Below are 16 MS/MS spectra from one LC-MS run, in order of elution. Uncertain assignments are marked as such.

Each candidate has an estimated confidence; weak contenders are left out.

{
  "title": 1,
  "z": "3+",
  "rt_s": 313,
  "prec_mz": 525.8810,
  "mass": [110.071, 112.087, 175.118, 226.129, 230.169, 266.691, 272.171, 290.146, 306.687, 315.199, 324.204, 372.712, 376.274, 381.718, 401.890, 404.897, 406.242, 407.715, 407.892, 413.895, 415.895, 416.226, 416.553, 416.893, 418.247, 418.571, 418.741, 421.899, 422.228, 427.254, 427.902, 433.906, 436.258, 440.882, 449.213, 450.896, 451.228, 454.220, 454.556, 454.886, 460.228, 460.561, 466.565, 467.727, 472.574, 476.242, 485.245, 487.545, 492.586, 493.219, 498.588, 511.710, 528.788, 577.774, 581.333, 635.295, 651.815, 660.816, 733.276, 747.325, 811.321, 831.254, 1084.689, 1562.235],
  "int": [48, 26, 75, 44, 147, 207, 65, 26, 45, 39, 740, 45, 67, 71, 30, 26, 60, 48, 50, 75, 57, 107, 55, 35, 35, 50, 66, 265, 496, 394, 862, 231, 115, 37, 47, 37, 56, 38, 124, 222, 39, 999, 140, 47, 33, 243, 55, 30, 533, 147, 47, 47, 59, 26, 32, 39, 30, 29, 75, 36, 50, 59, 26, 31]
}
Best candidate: unknown

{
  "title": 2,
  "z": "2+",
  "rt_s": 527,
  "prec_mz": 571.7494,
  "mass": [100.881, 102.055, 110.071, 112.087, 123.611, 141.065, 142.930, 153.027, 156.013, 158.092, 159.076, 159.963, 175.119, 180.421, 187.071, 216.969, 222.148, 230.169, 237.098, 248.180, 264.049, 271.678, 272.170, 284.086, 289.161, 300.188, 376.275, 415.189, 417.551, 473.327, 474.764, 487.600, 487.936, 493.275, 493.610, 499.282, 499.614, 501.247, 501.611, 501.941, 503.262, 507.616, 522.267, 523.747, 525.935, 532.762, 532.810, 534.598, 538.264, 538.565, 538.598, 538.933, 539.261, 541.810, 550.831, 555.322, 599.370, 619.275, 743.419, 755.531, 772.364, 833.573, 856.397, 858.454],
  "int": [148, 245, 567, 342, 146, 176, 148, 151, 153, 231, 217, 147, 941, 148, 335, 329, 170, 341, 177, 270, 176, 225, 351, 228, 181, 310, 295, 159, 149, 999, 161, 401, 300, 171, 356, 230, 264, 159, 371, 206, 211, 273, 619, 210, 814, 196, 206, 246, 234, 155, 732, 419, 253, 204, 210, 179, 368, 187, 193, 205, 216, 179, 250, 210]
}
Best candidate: no reliable match

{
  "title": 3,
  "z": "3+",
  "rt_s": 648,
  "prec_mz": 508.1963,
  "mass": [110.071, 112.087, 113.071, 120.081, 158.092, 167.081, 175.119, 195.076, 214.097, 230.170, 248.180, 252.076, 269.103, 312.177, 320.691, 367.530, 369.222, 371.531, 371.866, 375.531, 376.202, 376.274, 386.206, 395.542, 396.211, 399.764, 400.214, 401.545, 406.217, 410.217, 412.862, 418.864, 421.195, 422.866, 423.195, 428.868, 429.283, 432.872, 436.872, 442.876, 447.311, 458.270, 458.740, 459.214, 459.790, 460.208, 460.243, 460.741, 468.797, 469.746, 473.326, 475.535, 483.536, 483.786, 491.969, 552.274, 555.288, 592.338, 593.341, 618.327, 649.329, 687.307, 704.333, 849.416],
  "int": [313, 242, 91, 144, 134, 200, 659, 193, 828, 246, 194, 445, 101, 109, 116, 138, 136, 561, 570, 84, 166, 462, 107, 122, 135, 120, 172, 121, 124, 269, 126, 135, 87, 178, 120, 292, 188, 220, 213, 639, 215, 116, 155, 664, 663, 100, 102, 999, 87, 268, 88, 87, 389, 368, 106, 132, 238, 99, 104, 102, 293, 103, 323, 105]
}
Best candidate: no confident match

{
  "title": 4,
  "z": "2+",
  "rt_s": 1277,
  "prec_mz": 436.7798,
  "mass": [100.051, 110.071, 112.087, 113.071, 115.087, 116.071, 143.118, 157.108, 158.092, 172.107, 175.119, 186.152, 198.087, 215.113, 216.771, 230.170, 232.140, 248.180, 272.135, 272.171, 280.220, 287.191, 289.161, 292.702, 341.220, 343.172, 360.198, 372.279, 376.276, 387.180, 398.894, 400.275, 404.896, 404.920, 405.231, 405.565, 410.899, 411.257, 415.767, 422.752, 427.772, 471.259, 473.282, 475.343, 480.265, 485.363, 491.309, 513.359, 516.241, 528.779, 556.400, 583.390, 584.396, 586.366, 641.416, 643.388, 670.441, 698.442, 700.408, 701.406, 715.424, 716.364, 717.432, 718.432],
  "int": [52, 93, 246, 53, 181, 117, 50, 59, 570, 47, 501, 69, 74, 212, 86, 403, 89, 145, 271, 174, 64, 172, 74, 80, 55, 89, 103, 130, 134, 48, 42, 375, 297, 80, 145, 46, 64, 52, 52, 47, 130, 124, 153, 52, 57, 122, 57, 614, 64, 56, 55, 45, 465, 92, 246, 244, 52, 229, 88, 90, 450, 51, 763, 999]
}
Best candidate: (+229.16)-GLLAGGR (probable)
PTMs: a TMT 6/10/11-plex tag on the N-terminus
Chemical formula: C35[13C]4H70N11[15N]O10
Precursor mass error: +0.9 ppm
Share of listed intensity explained: 50%
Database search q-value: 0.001
What each peak is: b3 = 513.359 | y1-NH3 = 158.092 | y1 = 175.119 | b4 = 584.396 | whole tag = 230.170 | b2 = 400.275 | y3-NH3 = 272.135 | b5 = 641.416 | imm R-NH3 = 112.087 | b6 = 698.442 | y2-NH3 = 215.113 | b1 = 287.191 | y5 = 473.282 | precursor-H2O++ = 427.772 | a2 = 372.279 | a3 = 485.363 | y4 = 360.198 | y6 = 586.366 | y2 = 232.140 | y4-NH3 = 343.172 | y3 = 289.161 | y1-H2O = 157.108 | a4 = 556.400 | a6 = 670.441

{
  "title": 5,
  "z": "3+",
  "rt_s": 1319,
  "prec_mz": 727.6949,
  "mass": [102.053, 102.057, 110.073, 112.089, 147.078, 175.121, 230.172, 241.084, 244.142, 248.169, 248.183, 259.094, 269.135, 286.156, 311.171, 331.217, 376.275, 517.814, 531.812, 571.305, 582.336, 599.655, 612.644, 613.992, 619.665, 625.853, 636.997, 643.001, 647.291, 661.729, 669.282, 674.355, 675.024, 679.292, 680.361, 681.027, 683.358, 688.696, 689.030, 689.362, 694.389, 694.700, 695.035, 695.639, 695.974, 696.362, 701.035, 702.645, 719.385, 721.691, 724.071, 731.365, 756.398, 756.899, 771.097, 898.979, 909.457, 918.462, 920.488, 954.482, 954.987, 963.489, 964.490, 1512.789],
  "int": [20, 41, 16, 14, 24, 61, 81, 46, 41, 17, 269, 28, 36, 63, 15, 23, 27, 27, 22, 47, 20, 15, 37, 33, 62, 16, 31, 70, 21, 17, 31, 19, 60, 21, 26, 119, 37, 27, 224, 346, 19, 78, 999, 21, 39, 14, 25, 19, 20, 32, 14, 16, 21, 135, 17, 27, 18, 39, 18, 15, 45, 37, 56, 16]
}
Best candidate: unassigned

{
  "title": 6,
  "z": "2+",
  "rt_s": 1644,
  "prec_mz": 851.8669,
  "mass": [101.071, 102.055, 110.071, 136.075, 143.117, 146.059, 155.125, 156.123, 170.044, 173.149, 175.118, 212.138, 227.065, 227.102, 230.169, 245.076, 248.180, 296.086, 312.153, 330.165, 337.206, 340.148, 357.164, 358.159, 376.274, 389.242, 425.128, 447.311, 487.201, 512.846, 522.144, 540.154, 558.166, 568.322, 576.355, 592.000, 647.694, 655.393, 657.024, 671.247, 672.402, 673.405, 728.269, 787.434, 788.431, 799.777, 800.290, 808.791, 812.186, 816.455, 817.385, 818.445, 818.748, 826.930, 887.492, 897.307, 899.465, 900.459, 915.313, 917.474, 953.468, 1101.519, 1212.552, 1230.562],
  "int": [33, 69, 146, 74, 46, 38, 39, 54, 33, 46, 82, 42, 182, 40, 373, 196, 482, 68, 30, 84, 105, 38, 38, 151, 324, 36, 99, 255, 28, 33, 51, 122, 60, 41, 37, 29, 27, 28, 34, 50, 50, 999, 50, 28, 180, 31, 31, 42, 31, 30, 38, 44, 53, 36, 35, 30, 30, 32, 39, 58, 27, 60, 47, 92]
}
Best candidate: unassigned

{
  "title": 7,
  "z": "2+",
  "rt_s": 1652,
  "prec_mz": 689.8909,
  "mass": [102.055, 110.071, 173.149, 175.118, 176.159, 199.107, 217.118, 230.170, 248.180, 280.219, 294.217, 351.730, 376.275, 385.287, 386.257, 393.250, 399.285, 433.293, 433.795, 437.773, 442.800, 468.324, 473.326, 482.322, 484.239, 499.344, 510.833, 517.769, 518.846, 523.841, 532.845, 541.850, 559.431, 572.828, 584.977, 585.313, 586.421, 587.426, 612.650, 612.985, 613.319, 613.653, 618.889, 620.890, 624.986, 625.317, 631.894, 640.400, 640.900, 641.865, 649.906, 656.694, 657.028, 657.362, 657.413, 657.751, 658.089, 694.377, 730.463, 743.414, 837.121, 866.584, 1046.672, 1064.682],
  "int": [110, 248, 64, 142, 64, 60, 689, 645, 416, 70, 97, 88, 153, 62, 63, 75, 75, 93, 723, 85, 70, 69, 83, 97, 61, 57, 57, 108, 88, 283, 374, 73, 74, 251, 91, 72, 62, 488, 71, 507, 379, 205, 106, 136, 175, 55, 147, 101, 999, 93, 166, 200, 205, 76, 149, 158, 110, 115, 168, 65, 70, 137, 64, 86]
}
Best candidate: (+229.16)-K(+229.16)PLS(+79.97)PTPT (likely)
What each peak is: precursor-H3PO4++ = 640.900 | b4-H3PO4++ = 433.795 | y2 = 217.118 | whole tag = 230.170 | b1 = 587.426 | b6-H3PO4++ = 532.845 | b6-H2O++ = 572.828 | b4-H3PO4 = 866.584 | y7-H3PO4 = 694.377 | y1-H2O = 102.055 | b5-H3PO4++ = 482.322 | b6-H3PO4 = 1064.682 | a1 = 559.431 | y5-H3PO4 = 484.239 | y2-H2O = 199.107

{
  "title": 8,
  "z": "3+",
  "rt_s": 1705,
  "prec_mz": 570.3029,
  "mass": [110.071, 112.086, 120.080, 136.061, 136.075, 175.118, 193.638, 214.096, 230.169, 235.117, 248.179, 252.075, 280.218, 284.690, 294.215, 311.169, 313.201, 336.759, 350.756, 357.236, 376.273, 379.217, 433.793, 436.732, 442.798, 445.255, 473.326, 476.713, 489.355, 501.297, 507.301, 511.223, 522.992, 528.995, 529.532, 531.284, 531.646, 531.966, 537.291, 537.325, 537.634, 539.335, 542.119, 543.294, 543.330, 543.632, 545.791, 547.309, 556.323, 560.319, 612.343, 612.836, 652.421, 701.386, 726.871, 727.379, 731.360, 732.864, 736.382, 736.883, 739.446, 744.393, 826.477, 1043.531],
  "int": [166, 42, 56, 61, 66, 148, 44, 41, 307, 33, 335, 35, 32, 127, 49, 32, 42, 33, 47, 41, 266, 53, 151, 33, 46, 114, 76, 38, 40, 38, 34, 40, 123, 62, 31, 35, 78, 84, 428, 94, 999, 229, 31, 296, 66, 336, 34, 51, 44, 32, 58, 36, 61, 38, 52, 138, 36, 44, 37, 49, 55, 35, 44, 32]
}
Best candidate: (+229.16)-RLS(+79.97)GC(+57.02)SSLYK(+229.16) (probable)
PTMs: a TMT 6/10/11-plex tag on the N-terminus, phosphorylation on S3, carbamidomethylation on C5 and a TMT 6/10/11-plex tag on K10
Chemical formula: C65[13C]8H124N17[15N]2O23PS
Precursor mass error: +4.9 ppm
Share of listed intensity explained: 37%
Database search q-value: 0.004
What each peak is: precursor-H3PO4+++ = 537.634 | whole tag = 230.169 | y1 = 376.273 | y2 = 539.335 | b3-H3PO4++ = 284.690 | imm Y = 136.075 | y3 = 652.421 | y4 = 739.446 | b1++ = 193.638 | y5 = 826.477 | b4-H3PO4++ = 313.201 | imm R-NH3 = 112.086 | b6-H2O++ = 476.713 | b6-H3PO4++ = 436.732 | y7 = 1043.531

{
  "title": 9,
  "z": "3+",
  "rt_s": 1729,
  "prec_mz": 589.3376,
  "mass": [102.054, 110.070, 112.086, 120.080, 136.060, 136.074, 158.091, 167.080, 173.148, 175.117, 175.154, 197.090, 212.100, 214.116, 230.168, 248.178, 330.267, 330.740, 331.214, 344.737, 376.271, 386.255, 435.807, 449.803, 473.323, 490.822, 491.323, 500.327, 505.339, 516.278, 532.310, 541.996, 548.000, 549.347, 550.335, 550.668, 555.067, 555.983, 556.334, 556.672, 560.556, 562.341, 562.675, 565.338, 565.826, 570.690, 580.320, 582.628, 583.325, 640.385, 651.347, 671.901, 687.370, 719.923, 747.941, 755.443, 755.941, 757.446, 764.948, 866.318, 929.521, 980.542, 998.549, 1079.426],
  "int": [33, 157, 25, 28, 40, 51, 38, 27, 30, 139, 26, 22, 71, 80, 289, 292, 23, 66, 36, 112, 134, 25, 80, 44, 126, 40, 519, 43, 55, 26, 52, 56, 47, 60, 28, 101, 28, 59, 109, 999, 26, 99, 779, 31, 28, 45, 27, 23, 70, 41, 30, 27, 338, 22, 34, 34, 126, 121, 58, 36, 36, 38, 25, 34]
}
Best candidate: (+229.16)-TK(+229.16)PLT(+79.97)PNSITR (likely)
What each peak is: precursor-H3PO4+++ = 556.672 | b5-H3PO4++ = 491.323 | y6 = 687.370 | whole tag = 230.168 | y1 = 175.117 | b2++ = 344.737 | precursor-H2O+++ = 583.325 | b4++ = 449.803 | b8-H3PO4++ = 640.385 | y1-NH3 = 158.091 | y9-H3PO4 = 980.542 | b1 = 331.214 | b6-NH3++ = 580.320 | imm R-NH3 = 112.086

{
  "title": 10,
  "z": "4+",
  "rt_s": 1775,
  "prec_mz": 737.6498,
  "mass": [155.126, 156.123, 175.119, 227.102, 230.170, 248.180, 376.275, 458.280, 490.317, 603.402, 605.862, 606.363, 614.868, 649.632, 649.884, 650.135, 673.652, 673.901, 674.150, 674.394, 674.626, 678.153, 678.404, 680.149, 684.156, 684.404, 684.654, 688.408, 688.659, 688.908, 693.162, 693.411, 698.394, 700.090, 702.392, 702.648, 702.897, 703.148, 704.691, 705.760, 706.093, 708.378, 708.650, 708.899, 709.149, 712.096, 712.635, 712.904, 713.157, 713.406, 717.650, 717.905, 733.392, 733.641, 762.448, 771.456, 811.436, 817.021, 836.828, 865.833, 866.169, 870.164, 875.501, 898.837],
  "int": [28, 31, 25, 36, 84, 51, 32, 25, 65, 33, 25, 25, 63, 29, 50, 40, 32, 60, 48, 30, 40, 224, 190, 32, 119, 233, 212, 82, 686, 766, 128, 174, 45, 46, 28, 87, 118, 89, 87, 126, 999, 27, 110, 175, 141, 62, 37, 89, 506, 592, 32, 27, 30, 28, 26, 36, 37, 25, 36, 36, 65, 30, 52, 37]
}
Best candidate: no peptide assigned

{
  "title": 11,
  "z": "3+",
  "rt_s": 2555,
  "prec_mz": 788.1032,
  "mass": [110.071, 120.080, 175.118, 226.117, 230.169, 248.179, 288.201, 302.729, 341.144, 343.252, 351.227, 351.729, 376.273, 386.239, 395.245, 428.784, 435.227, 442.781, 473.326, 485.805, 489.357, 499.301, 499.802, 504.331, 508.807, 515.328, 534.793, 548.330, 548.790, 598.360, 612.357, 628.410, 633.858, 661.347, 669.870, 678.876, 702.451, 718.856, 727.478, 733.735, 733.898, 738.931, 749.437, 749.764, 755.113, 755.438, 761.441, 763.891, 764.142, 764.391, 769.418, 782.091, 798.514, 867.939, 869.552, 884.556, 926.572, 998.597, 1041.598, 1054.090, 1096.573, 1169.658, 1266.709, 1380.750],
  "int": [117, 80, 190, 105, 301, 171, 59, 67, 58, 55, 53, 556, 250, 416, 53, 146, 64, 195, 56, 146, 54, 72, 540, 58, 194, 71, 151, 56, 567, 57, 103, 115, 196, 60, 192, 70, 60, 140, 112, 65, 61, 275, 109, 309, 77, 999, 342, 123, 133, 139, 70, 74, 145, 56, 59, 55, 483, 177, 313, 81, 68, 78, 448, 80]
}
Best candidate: none found

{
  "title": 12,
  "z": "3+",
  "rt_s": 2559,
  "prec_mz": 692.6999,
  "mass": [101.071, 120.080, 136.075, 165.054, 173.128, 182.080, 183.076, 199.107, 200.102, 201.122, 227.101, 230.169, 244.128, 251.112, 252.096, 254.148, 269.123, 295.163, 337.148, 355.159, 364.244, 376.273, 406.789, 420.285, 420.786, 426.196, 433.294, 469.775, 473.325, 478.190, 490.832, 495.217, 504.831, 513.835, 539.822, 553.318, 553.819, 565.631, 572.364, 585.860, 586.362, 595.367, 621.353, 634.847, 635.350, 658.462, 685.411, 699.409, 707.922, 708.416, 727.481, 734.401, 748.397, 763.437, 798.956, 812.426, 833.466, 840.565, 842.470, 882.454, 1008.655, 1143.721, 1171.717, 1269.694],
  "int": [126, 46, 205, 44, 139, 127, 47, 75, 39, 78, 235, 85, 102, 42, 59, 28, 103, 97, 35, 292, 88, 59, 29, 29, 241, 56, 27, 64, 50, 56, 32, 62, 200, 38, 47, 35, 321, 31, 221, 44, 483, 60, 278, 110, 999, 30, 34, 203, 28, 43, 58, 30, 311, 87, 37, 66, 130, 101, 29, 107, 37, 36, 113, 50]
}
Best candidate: no confident match

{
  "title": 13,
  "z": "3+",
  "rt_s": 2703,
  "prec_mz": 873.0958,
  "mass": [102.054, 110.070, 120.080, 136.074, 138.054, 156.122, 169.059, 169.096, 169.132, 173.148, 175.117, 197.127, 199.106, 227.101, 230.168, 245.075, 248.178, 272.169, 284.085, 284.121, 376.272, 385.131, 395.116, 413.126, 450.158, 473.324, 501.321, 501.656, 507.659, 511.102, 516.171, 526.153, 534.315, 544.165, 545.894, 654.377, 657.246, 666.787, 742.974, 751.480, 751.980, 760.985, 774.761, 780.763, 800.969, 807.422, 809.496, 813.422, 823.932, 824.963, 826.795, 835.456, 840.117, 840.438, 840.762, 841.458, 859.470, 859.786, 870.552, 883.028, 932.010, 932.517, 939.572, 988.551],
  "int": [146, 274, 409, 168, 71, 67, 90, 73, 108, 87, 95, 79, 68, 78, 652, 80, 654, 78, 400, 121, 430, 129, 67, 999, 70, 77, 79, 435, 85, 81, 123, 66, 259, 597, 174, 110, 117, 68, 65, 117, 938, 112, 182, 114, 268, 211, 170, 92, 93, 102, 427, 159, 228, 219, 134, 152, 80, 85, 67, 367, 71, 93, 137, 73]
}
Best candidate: (+42.01)-S(+79.97)GDEMIFDPT(+79.97)MTK(+229.16)K(+229.16)K(+229.16) (likely); or (+42.01)-S(+79.97)GDEMIFDPTMT(+79.97)K(+229.16)K(+229.16)K(+229.16) (unlikely)
What each peak is, assuming the first: b4-H3PO4 = 413.126 | y7-H3PO4++ = 751.980 | whole tag = 230.168 | b5-H3PO4 = 544.165 | y1 = 376.272 | imm F = 120.080 | b3-H3PO4 = 284.085 | y9-H3PO4++ = 883.028 | y7++ = 800.969 | y3++ = 545.894 | y8-H3PO4++ = 809.496 | imm E = 102.054 | y10-H3PO4++ = 939.572 | b6-H3PO4 = 657.246 | y9++ isotope = 932.517 | b2-H3PO4 = 169.059 | b4 = 511.102 | int(DE) = 245.075 | y10++ = 988.551 | y9++ = 932.010

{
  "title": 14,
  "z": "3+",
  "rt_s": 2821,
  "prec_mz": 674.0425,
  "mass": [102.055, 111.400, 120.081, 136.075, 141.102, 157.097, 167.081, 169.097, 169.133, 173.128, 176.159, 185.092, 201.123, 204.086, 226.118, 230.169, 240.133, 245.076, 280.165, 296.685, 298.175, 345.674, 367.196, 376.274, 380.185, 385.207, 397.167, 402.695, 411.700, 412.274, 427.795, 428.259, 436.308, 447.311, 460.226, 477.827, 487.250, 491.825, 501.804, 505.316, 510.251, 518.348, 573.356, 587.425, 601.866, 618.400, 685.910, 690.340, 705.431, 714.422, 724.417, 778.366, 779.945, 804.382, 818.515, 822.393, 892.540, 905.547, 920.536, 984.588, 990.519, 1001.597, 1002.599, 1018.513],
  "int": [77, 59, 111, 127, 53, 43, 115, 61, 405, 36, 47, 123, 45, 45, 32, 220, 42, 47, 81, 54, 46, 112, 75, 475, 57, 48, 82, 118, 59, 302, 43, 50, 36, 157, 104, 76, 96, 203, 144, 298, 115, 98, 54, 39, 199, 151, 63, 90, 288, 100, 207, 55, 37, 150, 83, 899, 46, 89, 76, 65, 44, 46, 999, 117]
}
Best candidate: no confident match

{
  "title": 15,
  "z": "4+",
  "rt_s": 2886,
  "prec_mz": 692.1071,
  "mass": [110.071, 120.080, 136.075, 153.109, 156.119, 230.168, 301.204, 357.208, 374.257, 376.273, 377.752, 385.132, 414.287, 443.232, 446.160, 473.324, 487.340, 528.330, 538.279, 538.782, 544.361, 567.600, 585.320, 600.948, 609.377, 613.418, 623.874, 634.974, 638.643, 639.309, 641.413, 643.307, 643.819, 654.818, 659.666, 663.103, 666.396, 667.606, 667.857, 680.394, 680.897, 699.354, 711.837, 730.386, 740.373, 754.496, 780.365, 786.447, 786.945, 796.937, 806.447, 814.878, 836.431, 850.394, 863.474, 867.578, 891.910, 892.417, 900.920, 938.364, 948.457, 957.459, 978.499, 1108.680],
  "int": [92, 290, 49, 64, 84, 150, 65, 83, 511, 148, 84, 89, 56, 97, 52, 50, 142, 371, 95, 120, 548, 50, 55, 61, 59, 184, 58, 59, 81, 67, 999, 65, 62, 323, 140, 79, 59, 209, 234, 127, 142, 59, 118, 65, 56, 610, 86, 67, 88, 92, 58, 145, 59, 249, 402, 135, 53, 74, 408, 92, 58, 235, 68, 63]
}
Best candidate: unidentified

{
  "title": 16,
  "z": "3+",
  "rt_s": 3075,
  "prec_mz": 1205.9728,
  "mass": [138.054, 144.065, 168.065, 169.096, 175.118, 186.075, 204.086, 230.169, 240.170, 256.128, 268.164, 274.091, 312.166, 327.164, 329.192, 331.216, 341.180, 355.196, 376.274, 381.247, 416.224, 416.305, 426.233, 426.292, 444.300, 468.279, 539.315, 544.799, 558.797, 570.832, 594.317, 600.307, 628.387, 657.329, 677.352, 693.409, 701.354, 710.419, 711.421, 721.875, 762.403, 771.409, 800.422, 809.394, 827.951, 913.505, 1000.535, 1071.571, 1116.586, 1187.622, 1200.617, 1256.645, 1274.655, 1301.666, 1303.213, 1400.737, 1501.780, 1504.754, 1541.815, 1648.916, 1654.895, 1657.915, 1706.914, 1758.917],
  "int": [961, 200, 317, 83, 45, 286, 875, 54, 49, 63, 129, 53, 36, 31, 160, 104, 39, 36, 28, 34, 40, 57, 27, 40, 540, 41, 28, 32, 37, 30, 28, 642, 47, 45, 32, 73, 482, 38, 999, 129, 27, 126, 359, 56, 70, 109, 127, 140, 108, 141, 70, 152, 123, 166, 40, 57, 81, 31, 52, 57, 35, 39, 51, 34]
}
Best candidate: no peptide assigned

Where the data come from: Organism(s): Danio rerio. The study asks how loss of the fatty acid elongase elovl6 rewires lipid and glucose metabolism in zebrafish liver. Livers of wild-type and elovl6 knockout fish (three fish pooled per sample, three samples per genotype) were analysed by transcriptomics, TMT proteomics and TMT phosphoproteomics. These runs are high-pH fractions of one TMT-labelled, phosphopeptide-enriched pool holding both genotypes. Experimental condition: material: liver; extract: IMAC phosphopeptide enrichment; tmt mix: wild type and elovl6 knockout livers. Protease used: trypsin. Instrument and fragmentation method: Q Exactive Plus, HCD.